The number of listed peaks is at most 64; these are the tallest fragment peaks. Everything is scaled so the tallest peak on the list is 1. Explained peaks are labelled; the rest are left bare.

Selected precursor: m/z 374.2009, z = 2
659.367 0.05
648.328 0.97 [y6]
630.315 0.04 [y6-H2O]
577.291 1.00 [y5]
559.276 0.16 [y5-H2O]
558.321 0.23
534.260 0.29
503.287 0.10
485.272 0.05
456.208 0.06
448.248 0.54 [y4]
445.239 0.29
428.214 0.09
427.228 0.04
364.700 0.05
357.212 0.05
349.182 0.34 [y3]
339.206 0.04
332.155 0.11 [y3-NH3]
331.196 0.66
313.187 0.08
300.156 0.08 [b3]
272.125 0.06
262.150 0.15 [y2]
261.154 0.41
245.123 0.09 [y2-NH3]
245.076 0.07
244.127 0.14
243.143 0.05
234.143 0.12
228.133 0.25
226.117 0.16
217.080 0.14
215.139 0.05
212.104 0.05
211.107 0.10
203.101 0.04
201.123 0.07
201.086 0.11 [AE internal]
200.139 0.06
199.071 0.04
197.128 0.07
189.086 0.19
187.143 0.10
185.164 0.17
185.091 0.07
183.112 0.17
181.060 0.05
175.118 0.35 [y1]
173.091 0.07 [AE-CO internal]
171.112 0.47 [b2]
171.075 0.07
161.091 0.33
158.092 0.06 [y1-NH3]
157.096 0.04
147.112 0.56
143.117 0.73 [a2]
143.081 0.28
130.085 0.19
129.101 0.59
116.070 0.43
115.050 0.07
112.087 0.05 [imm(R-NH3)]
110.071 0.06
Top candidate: VAEVSSR (prob. 99%)
Mods: none
Monoisotopic mass: 746.3923 Da
Matched intensity: 42%
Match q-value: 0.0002
Source protein: Ribosomal RNA-processing protein 8 (RRP8, O43159)
Precursor neutral mass: 746.387 Da
Order not shown by the fragments: none

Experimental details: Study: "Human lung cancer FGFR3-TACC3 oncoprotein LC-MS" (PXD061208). This sample is of Homo sapiens origin. The sample: strain: A549; material: cell lysate immunoprecipitate; extract: anti-FLAG immunoprecipitation. Proteins were subjected to digestion with trypsin. Instrument used: Orbitrap Exploris 480. Fragmentation used: HCD.